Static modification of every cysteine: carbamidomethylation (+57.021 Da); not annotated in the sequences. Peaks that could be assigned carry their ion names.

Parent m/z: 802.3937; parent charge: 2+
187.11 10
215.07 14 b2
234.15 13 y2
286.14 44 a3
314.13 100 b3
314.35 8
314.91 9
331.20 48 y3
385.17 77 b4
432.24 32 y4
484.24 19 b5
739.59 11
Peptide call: [+42.0106]-GDVAVESSATNVTPSK
Certainty: probable, 90%
Other contenders: none
Mods: acetylation on the N-terminus | Calculated monoisotopic mass: 1602.7737 Da | Share of listed intensity explained: 90% | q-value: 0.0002 | From protein: 26S proteasome regulatory subunit 6B homolog (KXV57_008507, A0A229XV82) | Residues: 2-17 | Taxon: Aspergillus fumigatus | Precursor neutral mass: 1602.773 Da | Order not fixed by the main ion series: G1-D2, E6-V12, S15-K16

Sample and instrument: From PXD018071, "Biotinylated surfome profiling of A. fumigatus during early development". The specimen is from Aspergillus fumigatus CEA10. The proteins had been digested by trypsin. Instrument for these spectra: Q Exactive HF.